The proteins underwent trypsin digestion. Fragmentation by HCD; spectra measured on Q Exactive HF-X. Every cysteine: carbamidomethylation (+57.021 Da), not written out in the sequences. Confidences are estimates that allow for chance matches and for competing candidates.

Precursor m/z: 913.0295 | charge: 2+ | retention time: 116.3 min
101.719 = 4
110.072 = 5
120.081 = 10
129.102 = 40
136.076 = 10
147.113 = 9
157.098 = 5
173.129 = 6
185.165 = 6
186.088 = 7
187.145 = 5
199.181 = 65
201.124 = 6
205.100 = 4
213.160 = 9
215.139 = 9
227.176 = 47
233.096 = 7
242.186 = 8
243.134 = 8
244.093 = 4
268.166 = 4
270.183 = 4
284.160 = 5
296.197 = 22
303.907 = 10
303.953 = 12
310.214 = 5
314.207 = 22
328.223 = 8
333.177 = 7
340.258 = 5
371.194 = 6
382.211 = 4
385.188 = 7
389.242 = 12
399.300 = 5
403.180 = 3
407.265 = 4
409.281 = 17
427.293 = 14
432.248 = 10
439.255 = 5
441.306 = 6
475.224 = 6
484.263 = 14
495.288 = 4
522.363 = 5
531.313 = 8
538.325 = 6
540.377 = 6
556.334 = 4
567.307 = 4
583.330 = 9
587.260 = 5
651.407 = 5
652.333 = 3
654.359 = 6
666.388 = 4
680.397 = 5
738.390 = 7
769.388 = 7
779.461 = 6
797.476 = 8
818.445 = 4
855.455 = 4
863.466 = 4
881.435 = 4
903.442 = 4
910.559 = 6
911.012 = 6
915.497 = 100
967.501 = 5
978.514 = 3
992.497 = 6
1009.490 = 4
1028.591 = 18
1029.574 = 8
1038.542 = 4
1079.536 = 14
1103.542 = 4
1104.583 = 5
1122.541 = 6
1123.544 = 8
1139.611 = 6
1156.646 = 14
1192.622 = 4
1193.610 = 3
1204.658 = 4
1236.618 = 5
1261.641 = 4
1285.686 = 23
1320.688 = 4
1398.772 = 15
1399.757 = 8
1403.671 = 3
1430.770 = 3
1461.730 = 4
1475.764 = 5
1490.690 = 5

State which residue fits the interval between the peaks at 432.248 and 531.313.
A residue mass of 99.068, that of valine (V), matches the observed gap of 99.065.

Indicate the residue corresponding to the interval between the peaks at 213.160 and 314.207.
The distance between the peaks is 101.047, which fits the residue mass of threonine (T), 101.048.

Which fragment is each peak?
y1-18 129.102
y1 147.113
a2 185.165
b2 213.160
int. IPG 268.166
int. VVA 270.183
b3-18 296.197
int. LTI-18 310.214
b3 314.207
int. LTI 328.223
y3 333.177
int. LEQ 371.194
a4 399.300
b4-18 409.281
b4 427.293
y4 432.248
int. LTIL 441.306
b5-18 522.363
y5 531.313
b5 540.377
int. PGMVVV 583.330
b6-18 651.407
b7-18 779.461
b7 797.476
y8 818.445
b8 910.559
y9 915.497
y10 1028.591
y11-17 1139.611
y11 1156.646
y12 1285.686
y13 1398.772

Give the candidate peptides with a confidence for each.
VLTILEQIPGMVVVADK [0.99]

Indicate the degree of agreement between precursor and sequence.
Since the calculated m/z is 913.0288, the error works out to +0.8 ppm.